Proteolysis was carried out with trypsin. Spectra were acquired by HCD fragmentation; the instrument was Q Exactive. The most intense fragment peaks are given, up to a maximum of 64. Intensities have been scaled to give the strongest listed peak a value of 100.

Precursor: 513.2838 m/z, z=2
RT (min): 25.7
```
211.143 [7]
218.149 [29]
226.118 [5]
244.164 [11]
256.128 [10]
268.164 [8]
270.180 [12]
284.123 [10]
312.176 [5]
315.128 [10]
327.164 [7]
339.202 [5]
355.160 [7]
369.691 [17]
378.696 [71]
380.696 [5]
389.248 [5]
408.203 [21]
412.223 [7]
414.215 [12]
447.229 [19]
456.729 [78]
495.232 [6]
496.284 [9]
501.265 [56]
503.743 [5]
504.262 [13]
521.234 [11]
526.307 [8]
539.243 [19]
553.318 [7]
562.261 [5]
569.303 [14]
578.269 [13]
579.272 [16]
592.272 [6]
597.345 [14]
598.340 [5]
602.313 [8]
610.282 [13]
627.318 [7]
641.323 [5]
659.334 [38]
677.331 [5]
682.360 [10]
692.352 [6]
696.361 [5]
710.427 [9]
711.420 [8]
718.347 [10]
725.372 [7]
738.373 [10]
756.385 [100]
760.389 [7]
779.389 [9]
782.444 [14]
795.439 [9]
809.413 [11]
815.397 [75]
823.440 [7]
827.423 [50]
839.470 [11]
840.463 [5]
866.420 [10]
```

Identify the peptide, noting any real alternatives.
1. VVAPGTPADAK, confident, 99%

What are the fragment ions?
y2: 218.15
y5: 501.27
y6: 602.31
y7: 659.33
y8: 756.39
y8²⁺: 378.70
y9: 827.42
y9²⁺: 414.22
b3: 270.18
y7-H2O: 641.32
y8-H2O: 738.37
y8-H2O²⁺: 369.69
y9-H2O: 809.41
int APG: 226.12
int PGT: 256.13
int VAP: 268.16
int PAD: 284.12
int APGT: 327.16
int PADA: 355.16
int PGTPAD: 539.24

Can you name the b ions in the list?
b3.

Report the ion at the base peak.
Assignment for m/z 756.385: y8, i.e. the last 8 residues (PGTPADAK), charge 1+.